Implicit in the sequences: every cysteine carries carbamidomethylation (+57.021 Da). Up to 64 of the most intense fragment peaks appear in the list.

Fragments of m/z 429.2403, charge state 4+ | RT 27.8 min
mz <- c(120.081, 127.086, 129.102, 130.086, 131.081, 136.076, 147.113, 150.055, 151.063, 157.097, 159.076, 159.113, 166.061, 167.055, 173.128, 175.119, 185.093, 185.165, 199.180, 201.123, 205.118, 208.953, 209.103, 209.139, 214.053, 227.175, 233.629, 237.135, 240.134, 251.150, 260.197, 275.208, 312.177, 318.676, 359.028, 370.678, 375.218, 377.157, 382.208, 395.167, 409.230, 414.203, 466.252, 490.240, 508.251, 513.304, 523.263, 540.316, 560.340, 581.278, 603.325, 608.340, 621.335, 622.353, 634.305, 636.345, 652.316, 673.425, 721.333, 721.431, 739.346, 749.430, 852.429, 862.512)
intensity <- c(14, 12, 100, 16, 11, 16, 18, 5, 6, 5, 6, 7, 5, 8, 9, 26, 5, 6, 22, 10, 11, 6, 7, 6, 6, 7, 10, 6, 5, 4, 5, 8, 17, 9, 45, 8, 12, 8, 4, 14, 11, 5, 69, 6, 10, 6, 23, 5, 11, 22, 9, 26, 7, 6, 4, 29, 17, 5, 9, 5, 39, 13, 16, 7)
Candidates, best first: {"LKEQHILLSADGPHR": "99%"}
Chemical formula: C75H124N24O22
Theoretical neutral mass: 1712.9322 Da
Backbone bonds with an ion: 10 of 14
Neutral mass: 1712.932 Da
Residues the ladder does not order: L1-H5
Fragment matches: y1 +R = 175.119, y2 +H = 312.177, y3 +P = 409.230, y3^2 = 205.118, y4 +G = 466.252, y4^2 = 233.629, y5 +D = 581.278, y6 +A = 652.316, y7 +S = 739.346, y8 +L = 852.429, b5 = 636.345, b5^2 = 318.676, b6 +I = 749.430, b6^2 = 375.218, b7 +L = 862.512, y6-H2O = 634.305, y7-H2O = 721.333, a6 = 721.431, int(SA-CO) = 131.081, int(SA) = 159.076, int(LS-CO) = 173.128, int(IL-CO) = 199.180, int(LS) = 201.123, int(IL) = 227.175, int(HI) = 251.150, int(EQH-H2O) = 377.157, int(EQH) = 395.167, int(EQHI) = 508.251, int(KEQH) = 523.263

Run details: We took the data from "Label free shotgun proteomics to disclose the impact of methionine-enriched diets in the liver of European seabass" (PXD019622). Sampled organism(s): Dicentrarchus labrax. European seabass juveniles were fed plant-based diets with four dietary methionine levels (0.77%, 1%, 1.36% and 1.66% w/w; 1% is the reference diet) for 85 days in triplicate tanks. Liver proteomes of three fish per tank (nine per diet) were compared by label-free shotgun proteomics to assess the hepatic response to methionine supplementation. Digested with trypsin. Recorded on Q Exactive.